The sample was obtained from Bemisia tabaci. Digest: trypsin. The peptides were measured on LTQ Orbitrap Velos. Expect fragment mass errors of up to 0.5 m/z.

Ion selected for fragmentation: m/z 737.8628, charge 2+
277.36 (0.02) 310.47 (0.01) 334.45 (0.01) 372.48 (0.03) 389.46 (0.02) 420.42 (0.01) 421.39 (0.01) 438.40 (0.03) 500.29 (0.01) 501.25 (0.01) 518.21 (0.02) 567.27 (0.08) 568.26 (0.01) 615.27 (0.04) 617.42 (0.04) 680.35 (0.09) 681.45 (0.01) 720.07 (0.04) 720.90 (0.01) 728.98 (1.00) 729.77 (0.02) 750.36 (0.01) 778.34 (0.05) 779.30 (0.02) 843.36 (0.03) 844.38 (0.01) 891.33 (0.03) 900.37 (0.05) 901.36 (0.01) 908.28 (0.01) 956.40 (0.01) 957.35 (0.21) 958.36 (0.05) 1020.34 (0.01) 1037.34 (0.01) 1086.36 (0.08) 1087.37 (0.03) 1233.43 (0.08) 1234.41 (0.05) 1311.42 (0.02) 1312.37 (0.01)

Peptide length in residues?
Residue count: 12.

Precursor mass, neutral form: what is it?
1473.711 Da, from (m/z − 1.00728) × 2.

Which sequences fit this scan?
1. QLFEGGYLEQYK (confident)

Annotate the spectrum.
- 728.98: parent-H2O++
- 957.35: y(8)
- 680.35: y(5)
- 1233.43: y(10)
- 1086.36: y(9)
- 567.27: y(4)
- 778.34: b(7)-NH3
- 1234.41: y(10) M+1
- 900.37: y(7)
- 958.36: y(8) M+1
- 617.42: y(10)++
- 615.27: b(6)-NH3
- 843.36: y(6)
- 438.40: y(3)
- 1087.37: y(9) M+1
- 891.33: b(8)-NH3
- 779.30: b(7)-NH3 M+1
- 901.36: y(7) M+1
- 568.26: y(4) M+1
- 681.45: y(5) M+1
- 844.38: y(6) M+1

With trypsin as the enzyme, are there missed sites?
It has none.

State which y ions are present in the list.
y3, y4, y5, y6, y7, y8, y9 and y10.

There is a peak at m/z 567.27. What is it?
m/z 567.27: y(4), the last 4 residues (EQYK), charge 1+.

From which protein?
Troponin T (BEMITA_LOCUS5812, A0A9P0A8Z1), residues 255 to 266.